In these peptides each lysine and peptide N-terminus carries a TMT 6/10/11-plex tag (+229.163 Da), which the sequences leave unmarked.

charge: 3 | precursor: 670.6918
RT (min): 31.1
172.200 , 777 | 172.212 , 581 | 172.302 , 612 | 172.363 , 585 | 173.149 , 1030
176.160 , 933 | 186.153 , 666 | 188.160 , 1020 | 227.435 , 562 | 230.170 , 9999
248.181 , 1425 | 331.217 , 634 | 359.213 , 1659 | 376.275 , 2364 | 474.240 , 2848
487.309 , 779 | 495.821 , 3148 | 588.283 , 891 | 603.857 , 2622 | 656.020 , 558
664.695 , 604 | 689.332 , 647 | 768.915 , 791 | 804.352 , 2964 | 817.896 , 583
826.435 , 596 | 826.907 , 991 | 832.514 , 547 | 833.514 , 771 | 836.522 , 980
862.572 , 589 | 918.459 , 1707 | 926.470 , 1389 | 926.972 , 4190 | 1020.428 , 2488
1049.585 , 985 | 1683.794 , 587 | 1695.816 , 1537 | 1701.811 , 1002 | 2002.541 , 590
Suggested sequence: EDNTDTDQEKK (very strong)
Molecular formula: C75[13C]12H143N18[15N]3O32 | Calculated monoisotopic mass: 2009.0522 Da | Precursor error: +0.7 ppm | Explained intensity: 59% | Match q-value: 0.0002 | Protein's organism: Homo sapiens | Measured neutral mass: 2009.054 Da | Order taken from the database: T6-D7, E9-K10
Identified fragments: whole tag at 230.17 | a1 at 331.22 | b1 at 359.21 | y1 at 376.28 | b2 at 474.24 | y4-NH3++ at 487.31 | y4++ at 495.82 | b3 at 588.28 | y6++ at 603.86 | precursor-H2O+++ at 664.70 | b4 at 689.33 | y9++ at 768.92 | b5 at 804.35 | b10++ at 817.90 | y10++ at 826.44 | y3 at 862.57 | b7 at 1020.43

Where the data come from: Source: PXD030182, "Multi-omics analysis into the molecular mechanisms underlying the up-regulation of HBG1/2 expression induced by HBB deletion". Sample: Homo sapiens. Sample conditions: strain: HUDEP2; material: cells; mixed conditions: wild type and HBB knockout. Digestion was done with trypsin. Fragmentation: HCD; instrument: LTQ Orbitrap.